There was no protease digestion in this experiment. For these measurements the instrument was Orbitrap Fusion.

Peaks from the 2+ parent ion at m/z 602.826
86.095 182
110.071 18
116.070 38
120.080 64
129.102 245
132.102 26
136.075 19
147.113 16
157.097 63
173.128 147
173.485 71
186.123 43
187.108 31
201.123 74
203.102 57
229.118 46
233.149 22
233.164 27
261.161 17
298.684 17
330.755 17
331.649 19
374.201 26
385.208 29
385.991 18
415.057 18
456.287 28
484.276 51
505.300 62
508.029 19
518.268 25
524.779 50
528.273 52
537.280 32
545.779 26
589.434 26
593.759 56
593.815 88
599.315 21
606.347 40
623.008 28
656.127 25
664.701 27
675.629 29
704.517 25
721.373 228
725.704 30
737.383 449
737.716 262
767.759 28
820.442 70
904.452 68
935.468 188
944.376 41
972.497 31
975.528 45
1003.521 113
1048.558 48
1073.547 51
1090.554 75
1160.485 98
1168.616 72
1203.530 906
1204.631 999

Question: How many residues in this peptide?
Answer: A total of 12 residues.

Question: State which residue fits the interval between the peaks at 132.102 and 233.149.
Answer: Subtraction gives 101.047, which matches the residue mass of threonine (T) (101.048).

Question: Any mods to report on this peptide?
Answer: Negative.

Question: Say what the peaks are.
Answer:
86.095	immonium L/I
129.102	a2
132.102	y1
157.097	b2
233.149	y2
374.201	int. TGKS
385.208	b4
484.276	b5
505.300	y5
524.779	y10^2+
528.273	b11-H2O^2+
537.280	b11^2+
593.815	p-H2O^2+
606.347	y6
721.373	y7
820.442	y8
935.468	y9
972.497	b10
1048.558	y10
1073.547	b11

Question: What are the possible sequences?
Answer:
1) GVIDVDTGKSTL - 99%

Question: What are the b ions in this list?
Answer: b2, b4, b5, b10 and b11.

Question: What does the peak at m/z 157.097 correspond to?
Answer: At m/z 157.097: b2, corresponding to the first 2 residues (GV), charge 1+.

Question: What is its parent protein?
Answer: Xaa-Pro dipeptidase (PEPD, P12955), residues 84 to 95.